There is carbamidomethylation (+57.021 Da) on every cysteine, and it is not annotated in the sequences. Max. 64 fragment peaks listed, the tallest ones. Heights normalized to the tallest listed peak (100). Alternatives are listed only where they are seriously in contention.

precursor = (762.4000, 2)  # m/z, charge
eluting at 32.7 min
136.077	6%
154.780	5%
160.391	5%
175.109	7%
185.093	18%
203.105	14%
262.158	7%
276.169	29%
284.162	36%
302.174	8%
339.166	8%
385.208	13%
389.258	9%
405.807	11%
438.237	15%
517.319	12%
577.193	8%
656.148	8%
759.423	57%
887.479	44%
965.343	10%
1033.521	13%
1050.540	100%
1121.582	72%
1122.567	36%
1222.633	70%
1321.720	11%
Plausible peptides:
1. TTVTAYQNQQITR	high, 99%
Calculated mass: 1522.7740 Da; Mass error: +7.5 ppm; Cleavages seen: 9 of 12; Neutral mass: 1522.785 Da; Order not fixed by the main ion series: N8-Q9, T12-R13
Marked peaks: 136.077: immonium Y, 175.109: a2, 185.093: b2-H2O, 203.105: b2, 276.169: y2, 284.162: b3-H2O, 302.174: b3, 385.208: b4-H2O, 389.258: y3, 517.319: y4, 759.423: y6, 887.479: y7, 1033.521: y8-NH3, 1050.540: y8, 1121.582: y9, 1222.633: y10

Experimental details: This sample is of Homo sapiens origin. Ion dissociation was performed by HCD.